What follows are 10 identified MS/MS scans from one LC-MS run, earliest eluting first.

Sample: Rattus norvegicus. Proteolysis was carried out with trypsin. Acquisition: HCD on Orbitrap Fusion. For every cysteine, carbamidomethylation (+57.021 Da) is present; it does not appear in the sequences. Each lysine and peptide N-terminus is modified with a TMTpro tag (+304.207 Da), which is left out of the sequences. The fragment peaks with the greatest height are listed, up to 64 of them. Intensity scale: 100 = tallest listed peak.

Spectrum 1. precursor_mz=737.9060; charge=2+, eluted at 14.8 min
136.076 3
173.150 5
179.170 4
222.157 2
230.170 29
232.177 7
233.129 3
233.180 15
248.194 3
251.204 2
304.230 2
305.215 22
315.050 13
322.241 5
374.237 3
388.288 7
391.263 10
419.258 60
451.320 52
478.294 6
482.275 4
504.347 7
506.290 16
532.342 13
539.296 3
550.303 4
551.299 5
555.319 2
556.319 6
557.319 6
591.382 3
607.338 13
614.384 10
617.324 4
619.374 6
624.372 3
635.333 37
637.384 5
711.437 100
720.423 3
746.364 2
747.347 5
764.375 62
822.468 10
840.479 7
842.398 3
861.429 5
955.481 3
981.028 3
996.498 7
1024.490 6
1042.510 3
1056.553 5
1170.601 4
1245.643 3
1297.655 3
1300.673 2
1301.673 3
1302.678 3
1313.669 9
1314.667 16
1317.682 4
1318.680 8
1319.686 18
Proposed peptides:
* NSEEPYK [99%]
Share of listed intensity explained: 64%
Protein's organism: Rattus norvegicus
Neutral mass: 1473.797 Da
Interpreted peaks:
136.076 3 imm Y
173.150 5 ?
179.170 4 ?
222.157 2 ?
230.170 29 ?
232.177 7 ?
233.129 3 ?
233.180 15 ?
248.194 3 ?
251.204 2 ?
304.230 2 ?
305.215 22 cleaved tag
315.050 13 ?
322.241 5 ?
374.237 3 ?
388.288 7 ?
391.263 10 a1
419.258 60 b1
451.320 52 y1
478.294 6 a2
482.275 4 ?
504.347 7 ?
506.290 16 b2
532.342 13 ?
539.296 3 ?
550.303 4 ?
551.299 5 ?
555.319 2 ?
556.319 6 ?
557.319 6 ?
591.382 3 ?
607.338 13 a3
614.384 10 y2
617.324 4 b3-H2O
619.374 6 ?
624.372 3 ?
635.333 37 b3
637.384 5 ?
711.437 100 y3
720.423 3 ?
746.364 2 b4-H2O
747.347 5 b4-NH3
764.375 62 b4
822.468 10 y4-H2O
840.479 7 y4
842.398 3 ?
861.429 5 b5
955.481 3 ?
981.028 3 ?
996.498 7 a6
1024.490 6 b6
1042.510 3 ?
1056.553 5 y6
1170.601 4 ?
1245.643 3 ?
1297.655 3 ?
1300.673 2 ?
1301.673 3 ?
1302.678 3 ?
1313.669 9 ?
1314.667 16 ?
1317.682 4 ?
1318.680 8 ?
1319.686 18 ?

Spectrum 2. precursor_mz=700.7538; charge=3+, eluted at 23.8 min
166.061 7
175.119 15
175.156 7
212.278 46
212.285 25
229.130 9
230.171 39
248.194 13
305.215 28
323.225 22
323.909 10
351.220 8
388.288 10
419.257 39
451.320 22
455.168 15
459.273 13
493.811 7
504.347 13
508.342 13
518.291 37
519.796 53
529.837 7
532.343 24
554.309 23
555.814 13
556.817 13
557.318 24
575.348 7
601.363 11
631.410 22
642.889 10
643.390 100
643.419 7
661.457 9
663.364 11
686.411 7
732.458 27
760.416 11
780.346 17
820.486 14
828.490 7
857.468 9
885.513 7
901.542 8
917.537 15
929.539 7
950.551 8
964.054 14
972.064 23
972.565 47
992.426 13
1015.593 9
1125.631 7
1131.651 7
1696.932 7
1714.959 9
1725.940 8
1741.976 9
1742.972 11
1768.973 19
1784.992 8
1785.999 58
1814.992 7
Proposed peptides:
* NIVTPRTPPPSQGK [99%]
Share of listed intensity explained: 21%
Protein's organism: Rattus norvegicus
Neutral mass: 2099.240 Da
Interpreted peaks:
166.061 7 ?
175.119 15 ?
175.156 7 ?
212.278 46 ?
212.285 25 ?
229.130 9 ?
230.171 39 ?
248.194 13 ?
305.215 28 cleaved tag
323.225 22 ?
323.909 10 ?
351.220 8 ?
388.288 10 ?
419.257 39 b1
451.320 22 y1
455.168 15 ?
459.273 13 y6 2+
493.811 7 ?
504.347 13 a2
508.342 13 y2
518.291 37 ?
519.796 53 ?
529.837 7 ?
532.343 24 b2
554.309 23 ?
555.814 13 ?
556.817 13 ?
557.318 24 ?
575.348 7 ?
601.363 11 ?
631.410 22 b3
642.889 10 ?
643.390 100 ?
643.419 7 ?
661.457 9 ?
663.364 11 ?
686.411 7 ?
732.458 27 b4
760.416 11 ?
780.346 17 ?
820.486 14 y5
828.490 7 ?
857.468 9 ?
885.513 7 ?
901.542 8 ?
917.537 15 y6
929.539 7 ?
950.551 8 ?
964.054 14 ?
972.064 23 ?
972.565 47 ?
992.426 13 ?
1015.593 9 ?
1125.631 7 ?
1131.651 7 ?
1696.932 7 ?
1714.959 9 ?
1725.940 8 ?
1741.976 9 ?
1742.972 11 ?
1768.973 19 ?
1784.992 8 ?
1785.999 58 ?
1814.992 7 ?

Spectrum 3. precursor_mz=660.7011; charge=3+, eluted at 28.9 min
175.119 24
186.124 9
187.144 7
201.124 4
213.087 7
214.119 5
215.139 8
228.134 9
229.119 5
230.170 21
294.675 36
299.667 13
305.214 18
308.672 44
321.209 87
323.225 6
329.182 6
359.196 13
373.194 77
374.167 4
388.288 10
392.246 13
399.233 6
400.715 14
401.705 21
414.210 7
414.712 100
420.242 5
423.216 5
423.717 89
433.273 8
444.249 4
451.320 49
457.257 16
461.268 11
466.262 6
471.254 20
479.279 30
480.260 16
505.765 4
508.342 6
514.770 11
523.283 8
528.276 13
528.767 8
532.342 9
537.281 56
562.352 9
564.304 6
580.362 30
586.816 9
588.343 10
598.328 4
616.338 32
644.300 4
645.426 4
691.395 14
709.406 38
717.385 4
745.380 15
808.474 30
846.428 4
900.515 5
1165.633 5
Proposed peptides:
* SSHETLNVVEEK [99%]
Share of listed intensity explained: 69%
Protein's organism: Rattus norvegicus
Neutral mass: 1979.081 Da
Interpreted peaks:
175.119 24 ?
186.124 9 int NV-CO
187.144 7 int TL-CO
201.124 4 int VE-CO
213.087 7 ?
214.119 5 int NV
215.139 8 int TL
228.134 9 int LN
229.119 5 int VE
230.170 21 ?
294.675 36 ?
299.667 13 b3-H2O 2+
305.214 18 cleaved tag
308.672 44 b3 2+
321.209 87 ?
323.225 6 ?
329.182 6 int TLN
359.196 13 ?
373.194 77 b4 2+
374.167 4 ?
388.288 10 ?
392.246 13 b1
399.233 6 ?
400.715 14 ?
401.705 21 ?
414.210 7 ?
414.712 100 b5-H2O 2+
420.242 5 ?
423.216 5 ?
423.717 89 b5 2+
433.273 8 ?
444.249 4 ?
451.320 49 y1
457.257 16 ?
461.268 11 b2-H2O
466.262 6 ?
471.254 20 b6-H2O 2+
479.279 30 b2
480.260 16 b6 2+
505.765 4 ?
508.342 6 ?
514.770 11 ?
523.283 8 ?
528.276 13 b7-H2O 2+
528.767 8 b7-NH3 2+
532.342 9 ?
537.281 56 b7 2+
562.352 9 y2-H2O
564.304 6 ?
580.362 30 y2
586.816 9 b8 2+
588.343 10 a3
598.328 4 b3-H2O
616.338 32 b3
644.300 4 ?
645.426 4 ?
691.395 14 y3-H2O
709.406 38 y3
717.385 4 a4
745.380 15 b4
808.474 30 y4
846.428 4 b5
900.515 5 ?
1165.633 5 ?

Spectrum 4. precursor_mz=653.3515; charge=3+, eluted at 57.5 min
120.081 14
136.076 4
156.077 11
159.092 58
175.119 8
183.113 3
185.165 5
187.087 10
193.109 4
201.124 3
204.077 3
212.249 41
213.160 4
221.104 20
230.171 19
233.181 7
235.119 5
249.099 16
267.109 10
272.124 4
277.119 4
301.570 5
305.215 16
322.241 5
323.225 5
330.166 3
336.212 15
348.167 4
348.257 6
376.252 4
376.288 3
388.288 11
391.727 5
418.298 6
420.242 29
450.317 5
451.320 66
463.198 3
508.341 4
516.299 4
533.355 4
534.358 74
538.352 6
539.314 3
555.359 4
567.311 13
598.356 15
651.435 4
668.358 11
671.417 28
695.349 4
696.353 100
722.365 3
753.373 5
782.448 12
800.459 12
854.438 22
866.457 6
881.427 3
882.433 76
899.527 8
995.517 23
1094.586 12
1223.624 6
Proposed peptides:
* DFEWIVEHM(ox)K [99%]
Share of listed intensity explained: 69%
Protein's organism: Rattus norvegicus
Neutral mass: 1957.033 Da
Interpreted peaks:
120.081 14 imm F
136.076 4 ?
156.077 11 ?
159.092 58 imm W
175.119 8 ?
183.113 3 ?
185.165 5 int IV-CO
187.087 10 ?
193.109 4 ?
201.124 3 ?
204.077 3 ?
212.249 41 ?
213.160 4 int IV
221.104 20 ?
230.171 19 ?
233.181 7 ?
235.119 5 ?
249.099 16 int EH-H2O
267.109 10 int EH
272.124 4 ?
277.119 4 int FE
301.570 5 ?
305.215 16 cleaved tag
322.241 5 ?
323.225 5 ?
330.166 3 ?
336.212 15 ?
348.167 4 ?
348.257 6 ?
376.252 4 ?
376.288 3 ?
388.288 11 ?
391.727 5 ?
418.298 6 ?
420.242 29 b1
450.317 5 ?
451.320 66 y1
463.198 3 int FEW
508.341 4 ?
516.299 4 ?
533.355 4 ?
534.358 74 y2-CH4SO
538.352 6 ?
539.314 3 a2
555.359 4 ?
567.311 13 b2
598.356 15 y2
651.435 4 ?
668.358 11 a3
671.417 28 y3-CH4SO
695.349 4 ?
696.353 100 b3
722.365 3 ?
753.373 5 ?
782.448 12 ?
800.459 12 y4-CH4SO
854.438 22 a4
866.457 6 ?
881.427 3 ?
882.433 76 b4
899.527 8 y5-CH4SO
995.517 23 b5
1094.586 12 b6
1223.624 6 b7

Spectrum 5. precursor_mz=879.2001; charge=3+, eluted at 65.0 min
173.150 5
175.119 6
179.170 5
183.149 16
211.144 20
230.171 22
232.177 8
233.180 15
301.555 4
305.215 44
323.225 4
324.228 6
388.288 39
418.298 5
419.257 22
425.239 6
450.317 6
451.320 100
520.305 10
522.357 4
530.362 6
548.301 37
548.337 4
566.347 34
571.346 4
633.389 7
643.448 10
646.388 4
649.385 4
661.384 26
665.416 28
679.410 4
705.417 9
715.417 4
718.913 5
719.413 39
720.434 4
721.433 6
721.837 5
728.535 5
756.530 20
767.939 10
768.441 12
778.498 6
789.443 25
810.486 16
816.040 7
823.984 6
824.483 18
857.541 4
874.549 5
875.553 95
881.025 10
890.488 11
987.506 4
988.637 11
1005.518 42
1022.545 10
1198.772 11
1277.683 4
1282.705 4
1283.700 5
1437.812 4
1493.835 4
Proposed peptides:
* NELQTDKPIIPLVDK [99%]
Share of listed intensity explained: 76%
Neutral mass: 2634.578 Da
Interpreted peaks:
173.150 5 ?
175.119 6 ?
179.170 5 ?
183.149 16 int PI-CO
211.144 20 int PI
230.171 22 ?
232.177 8 ?
233.180 15 ?
301.555 4 ?
305.215 44 cleaved tag
323.225 4 ?
324.228 6 int PII
388.288 39 ?
418.298 5 ?
419.257 22 b1
425.239 6 int PLVD
450.317 6 ?
451.320 100 y1
520.305 10 a2
522.357 4 ?
530.362 6 int KP
548.301 37 b2
548.337 4 y2-H2O
566.347 34 y2
571.346 4 ?
633.389 7 a3
643.448 10 int KPI
646.388 4 ?
649.385 4 int TDK
661.384 26 b3
665.416 28 y3
679.410 4 ?
705.417 9 ?
715.417 4 ?
718.913 5 ?
719.413 39 b7 2+
720.434 4 ?
721.433 6 ?
721.837 5 ?
728.535 5 ?
756.530 20 int KPII
767.939 10 b8 2+
768.441 12 b8 2+ isotope
778.498 6 y4
789.443 25 b4
810.486 16 ?
816.040 7 y9 2+
823.984 6 ?
824.483 18 b9 2+
857.541 4 y5-H2O
874.549 5 ?
875.553 95 y5
881.025 10 b10 2+
890.488 11 b5
987.506 4 b6-H2O
988.637 11 y6
1005.518 42 b6
1022.545 10 ?
1198.772 11 y8
1277.683 4 ?
1282.705 4 ?
1283.700 5 ?
1437.812 4 b7
1493.835 4 ?

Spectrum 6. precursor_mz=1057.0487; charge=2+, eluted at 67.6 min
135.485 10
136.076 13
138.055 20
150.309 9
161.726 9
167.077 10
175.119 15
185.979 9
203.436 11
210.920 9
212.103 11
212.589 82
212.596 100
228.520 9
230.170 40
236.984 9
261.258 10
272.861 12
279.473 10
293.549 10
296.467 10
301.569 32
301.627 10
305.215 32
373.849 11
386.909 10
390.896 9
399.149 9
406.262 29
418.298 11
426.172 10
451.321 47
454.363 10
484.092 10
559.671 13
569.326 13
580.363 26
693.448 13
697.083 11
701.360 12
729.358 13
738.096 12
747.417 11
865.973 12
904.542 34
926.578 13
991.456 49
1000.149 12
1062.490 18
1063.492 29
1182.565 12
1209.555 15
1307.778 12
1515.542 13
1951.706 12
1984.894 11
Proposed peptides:
* TYCFDAFPNIEK [99%]
Share of listed intensity explained: 31%
Protein's organism: Rattus norvegicus
Neutral mass: 2112.083 Da
Interpreted peaks:
135.485 10 ?
136.076 13 imm Y
138.055 20 ?
150.309 9 ?
161.726 9 ?
167.077 10 ?
175.119 15 ?
185.979 9 ?
203.436 11 ?
210.920 9 ?
212.103 11 ?
212.589 82 ?
212.596 100 ?
228.520 9 ?
230.170 40 ?
236.984 9 ?
261.258 10 ?
272.861 12 ?
279.473 10 ?
293.549 10 ?
296.467 10 ?
301.569 32 ?
301.627 10 ?
305.215 32 cleaved tag
373.849 11 ?
386.909 10 ?
390.896 9 ?
399.149 9 ?
406.262 29 b1
418.298 11 ?
426.172 10 ?
451.321 47 y1
454.363 10 ?
484.092 10 ?
559.671 13 ?
569.326 13 b2
580.363 26 y2
693.448 13 y3
697.083 11 ?
701.360 12 a3
729.358 13 b3
738.096 12 ?
747.417 11 ?
865.973 12 ?
904.542 34 y5
926.578 13 ?
991.456 49 b5
1000.149 12 ?
1062.490 18 b6
1063.492 29 ?
1182.565 12 ?
1209.555 15 b7
1307.778 12 ?
1515.542 13 ?
1951.706 12 ?
1984.894 11 ?

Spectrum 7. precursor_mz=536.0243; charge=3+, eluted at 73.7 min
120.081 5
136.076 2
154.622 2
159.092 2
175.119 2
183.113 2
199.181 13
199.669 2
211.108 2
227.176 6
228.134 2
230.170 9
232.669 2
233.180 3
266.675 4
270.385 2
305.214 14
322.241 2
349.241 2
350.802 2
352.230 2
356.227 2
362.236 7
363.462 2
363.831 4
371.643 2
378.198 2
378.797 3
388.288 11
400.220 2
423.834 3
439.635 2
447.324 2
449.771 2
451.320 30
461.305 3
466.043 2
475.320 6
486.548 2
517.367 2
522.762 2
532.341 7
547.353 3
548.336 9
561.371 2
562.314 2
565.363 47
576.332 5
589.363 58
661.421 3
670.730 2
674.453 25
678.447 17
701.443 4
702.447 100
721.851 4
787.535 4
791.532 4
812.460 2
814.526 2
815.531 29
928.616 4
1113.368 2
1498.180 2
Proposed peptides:
* GLGGLILINK [99%]
Share of listed intensity explained: 78%
Protein's organism: Rattus norvegicus
Neutral mass: 1605.051 Da
Interpreted peaks:
120.081 5 ?
136.076 2 ?
154.622 2 ?
159.092 2 ?
175.119 2 ?
183.113 2 ?
199.181 13 int LI-CO
199.669 2 ?
211.108 2 ?
227.176 6 int LI
228.134 2 int IN
230.170 9 ?
232.669 2 ?
233.180 3 ?
266.675 4 ?
270.385 2 ?
305.214 14 cleaved tag
322.241 2 ?
349.241 2 ?
350.802 2 ?
352.230 2 ?
356.227 2 ?
362.236 7 b1
363.462 2 ?
363.831 4 ?
371.643 2 ?
378.198 2 ?
378.797 3 ?
388.288 11 ?
400.220 2 ?
423.834 3 ?
439.635 2 ?
447.324 2 a2
449.771 2 ?
451.320 30 y1
461.305 3 ?
466.043 2 ?
475.320 6 b2
486.548 2 ?
517.367 2 ?
522.762 2 ?
532.341 7 b3
547.353 3 y2-H2O
548.336 9 y2-NH3
561.371 2 a4
562.314 2 ?
565.363 47 y2
576.332 5 ?
589.363 58 b4
661.421 3 y3-NH3
670.730 2 ?
674.453 25 a5
678.447 17 y3
701.443 4 ?
702.447 100 b5
721.851 4 ?
787.535 4 a6
791.532 4 y4
812.460 2 ?
814.526 2 ?
815.531 29 b6
928.616 4 b7
1113.368 2 ?
1498.180 2 ?

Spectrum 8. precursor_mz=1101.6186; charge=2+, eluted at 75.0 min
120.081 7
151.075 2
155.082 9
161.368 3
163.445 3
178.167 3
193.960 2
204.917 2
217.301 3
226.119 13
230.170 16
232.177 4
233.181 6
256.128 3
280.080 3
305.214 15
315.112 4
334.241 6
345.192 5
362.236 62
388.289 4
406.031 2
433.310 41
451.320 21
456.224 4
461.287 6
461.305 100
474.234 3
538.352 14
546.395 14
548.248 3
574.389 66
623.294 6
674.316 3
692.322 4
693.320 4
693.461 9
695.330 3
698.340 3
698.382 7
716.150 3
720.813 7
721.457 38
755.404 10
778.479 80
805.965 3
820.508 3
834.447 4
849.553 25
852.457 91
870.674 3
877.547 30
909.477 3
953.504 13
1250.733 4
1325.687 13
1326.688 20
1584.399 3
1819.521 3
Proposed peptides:
* GVLFGVPGAFTPGCSK [99%]
Share of listed intensity explained: 85%
Protein's organism: Rattus norvegicus
Neutral mass: 2201.223 Da
Interpreted peaks:
120.081 7 imm F
151.075 2 ?
155.082 9 int PG
161.368 3 ?
163.445 3 ?
178.167 3 ?
193.960 2 ?
204.917 2 ?
217.301 3 ?
226.119 13 int PGA
230.170 16 ?
232.177 4 ?
233.181 6 ?
256.128 3 int TPG
280.080 3 ?
305.214 15 cleaved tag
315.112 4 int PGC
334.241 6 a1
345.192 5 ?
362.236 62 b1
388.289 4 ?
406.031 2 ?
433.310 41 a2
451.320 21 y1
456.224 4 ?
461.287 6 ?
461.305 100 b2
474.234 3 int PGAFT
538.352 14 y2
546.395 14 a3
548.248 3 ?
574.389 66 b3
623.294 6 ?
674.316 3 ?
692.322 4 ?
693.320 4 ?
693.461 9 a4
695.330 3 ?
698.340 3 ?
698.382 7 y3
716.150 3 ?
720.813 7 ?
721.457 38 b4
755.404 10 y4
778.479 80 b5
805.965 3 ?
820.508 3 ?
834.447 4 y5-H2O
849.553 25 a6
852.457 91 y5
870.674 3 ?
877.547 30 b6
909.477 3 ?
953.504 13 y6
1250.733 4 ?
1325.687 13 y10
1326.688 20 y10 isotope
1584.399 3 ?
1819.521 3 ?

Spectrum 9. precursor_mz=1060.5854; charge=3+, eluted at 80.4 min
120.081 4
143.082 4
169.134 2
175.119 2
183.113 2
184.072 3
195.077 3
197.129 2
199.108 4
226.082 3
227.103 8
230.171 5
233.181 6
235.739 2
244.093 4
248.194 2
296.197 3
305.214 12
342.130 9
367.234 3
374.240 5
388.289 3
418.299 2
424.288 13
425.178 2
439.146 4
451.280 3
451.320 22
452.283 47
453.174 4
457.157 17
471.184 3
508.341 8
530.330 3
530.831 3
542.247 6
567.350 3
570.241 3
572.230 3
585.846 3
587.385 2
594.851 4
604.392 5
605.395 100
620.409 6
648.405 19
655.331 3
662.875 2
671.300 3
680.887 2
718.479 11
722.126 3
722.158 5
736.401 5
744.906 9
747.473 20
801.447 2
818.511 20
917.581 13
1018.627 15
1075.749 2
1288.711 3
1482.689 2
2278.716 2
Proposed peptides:
* FPVVAVM(ox)STGNELLNPEDDLLPGK [90%]
Share of listed intensity explained: 71%
Protein's organism: Rattus norvegicus
Neutral mass: 3178.734 Da
Interpreted peaks:
120.081 4 imm F
143.082 4 ?
169.134 2 int PV-CO
175.119 2 ?
183.113 2 ?
184.072 3 ?
195.077 3 ?
197.129 2 int PV
199.108 4 int PE-CO
226.082 3 int NE-H2O
227.103 8 int PE
230.171 5 ?
233.181 6 ?
235.739 2 ?
244.093 4 int NE
248.194 2 ?
296.197 3 int PVV
305.214 12 cleaved tag
342.130 9 int PED
367.234 3 int PVVA
374.240 5 ?
388.289 3 ?
418.299 2 ?
424.288 13 a1
425.178 2 ?
439.146 4 ?
451.280 3 ?
451.320 22 y1
452.283 47 b1
453.174 4 ?
457.157 17 int PEDD
471.184 3 ?
508.341 8 y2
530.330 3 ?
530.831 3 ?
542.247 6 ?
567.350 3 ?
570.241 3 int PEDDL
572.230 3 ?
585.846 3 ?
587.385 2 y3-H2O
594.851 4 ?
604.392 5 ?
605.395 100 y3
620.409 6 a3
648.405 19 b3
655.331 3 ?
662.875 2 ?
671.300 3 ?
680.887 2 ?
718.479 11 y4
722.126 3 ?
722.158 5 ?
736.401 5 ?
744.906 9 ?
747.473 20 b4
801.447 2 ?
818.511 20 b5
917.581 13 b6
1018.627 15 ?
1075.749 2 ?
1288.711 3 ?
1482.689 2 ?
2278.716 2 ?

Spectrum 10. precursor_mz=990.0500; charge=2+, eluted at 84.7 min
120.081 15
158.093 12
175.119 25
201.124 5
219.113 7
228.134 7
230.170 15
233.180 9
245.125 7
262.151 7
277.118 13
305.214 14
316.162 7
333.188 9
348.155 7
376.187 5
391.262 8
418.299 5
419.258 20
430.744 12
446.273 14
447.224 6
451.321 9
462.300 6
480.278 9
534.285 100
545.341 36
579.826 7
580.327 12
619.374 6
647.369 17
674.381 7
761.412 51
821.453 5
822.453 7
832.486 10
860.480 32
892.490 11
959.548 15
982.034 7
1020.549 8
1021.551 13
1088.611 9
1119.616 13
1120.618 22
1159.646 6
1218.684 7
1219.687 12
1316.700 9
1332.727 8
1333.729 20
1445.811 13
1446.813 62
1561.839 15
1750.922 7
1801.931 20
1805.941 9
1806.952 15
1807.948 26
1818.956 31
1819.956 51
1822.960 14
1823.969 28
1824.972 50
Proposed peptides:
* NDINVVQAFEVLASR [99%]
Share of listed intensity explained: 50%
Protein's organism: Rattus norvegicus
Neutral mass: 1978.085 Da
Interpreted peaks:
120.081 15 imm F
158.093 12 y1-NH3
175.119 25 y1
201.124 5 ?
219.113 7 int AF
228.134 7 int IN
230.170 15 ?
233.180 9 ?
245.125 7 y2-NH3
262.151 7 y2
277.118 13 int FE
305.214 14 cleaved tag
316.162 7 y3-NH3
333.188 9 y3
348.155 7 int AFE
376.187 5 int FEV
391.262 8 a1
418.299 5 ?
419.258 20 b1
430.744 12 ?
446.273 14 y4
447.224 6 int AFEV
451.321 9 ?
462.300 6 ?
480.278 9 ?
534.285 100 b2
545.341 36 y5
579.826 7 ?
580.327 12 ?
619.374 6 a3
647.369 17 b3
674.381 7 y6
761.412 51 b4
821.453 5 y7
822.453 7 ?
832.486 10 a5
860.480 32 b5
892.490 11 y8
959.548 15 b6
982.034 7 ?
1020.549 8 y9
1021.551 13 ?
1088.611 9 ?
1119.616 13 y10
1120.618 22 ?
1159.646 6 ?
1218.684 7 y11
1219.687 12 ?
1316.700 9 ?
1332.727 8 y12
1333.729 20 ?
1445.811 13 y13
1446.813 62 ?
1561.839 15 ?
1750.922 7 ?
1801.931 20 ?
1805.941 9 ?
1806.952 15 ?
1807.948 26 ?
1818.956 31 ?
1819.956 51 ?
1822.960 14 ?
1823.969 28 ?
1824.972 50 ?